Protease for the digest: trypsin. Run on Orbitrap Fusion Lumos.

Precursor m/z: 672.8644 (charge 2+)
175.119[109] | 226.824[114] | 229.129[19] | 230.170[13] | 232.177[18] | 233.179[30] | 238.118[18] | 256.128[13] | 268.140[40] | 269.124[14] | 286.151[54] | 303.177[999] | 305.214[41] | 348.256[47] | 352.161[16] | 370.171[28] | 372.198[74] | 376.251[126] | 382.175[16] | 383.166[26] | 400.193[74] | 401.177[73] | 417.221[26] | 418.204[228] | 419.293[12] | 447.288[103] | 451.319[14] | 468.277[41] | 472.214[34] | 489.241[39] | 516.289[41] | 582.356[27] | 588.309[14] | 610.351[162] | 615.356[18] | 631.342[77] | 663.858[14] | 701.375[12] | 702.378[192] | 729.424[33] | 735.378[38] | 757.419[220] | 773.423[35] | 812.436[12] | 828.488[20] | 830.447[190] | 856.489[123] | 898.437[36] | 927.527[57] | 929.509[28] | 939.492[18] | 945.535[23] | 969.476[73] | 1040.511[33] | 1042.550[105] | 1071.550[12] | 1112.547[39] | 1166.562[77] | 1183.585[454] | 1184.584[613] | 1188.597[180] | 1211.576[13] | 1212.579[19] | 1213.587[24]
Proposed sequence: [TMTpro]-AAYFVAN[Deamidated]GAR
Conf.: secure
Monoisotopic mass: 1343.7158 Da | Precursor mass error: -1.2 ppm | Backbone bonds with an ion: 8 of 9 | Order not fixed by the main ion series: G8-A9
Ion assignments:
- y1, 175.12
- y3, 303.18
- y4, 418.20
- y5, 489.24
- y6, 588.31
- y7, 735.38
- y8, 898.44
- y9, 969.48
- b1, 376.25
- b2, 447.29
- b3, 610.35
- b4, 757.42
- b5, 856.49
- b6, 927.53
- b7, 1042.55
- y2-NH3, 229.13
- y3-NH3, 286.15
- y4-H2O, 400.19
- y4-NH3, 401.18
- y5-NH3, 472.21
- a1, 348.26
- a2, 419.29
- a3, 582.36
- a4, 729.42
- a5, 828.49
- prec-H2O^2+, 663.86
- internal AYF, 382.18
- cleaved tag, 305.21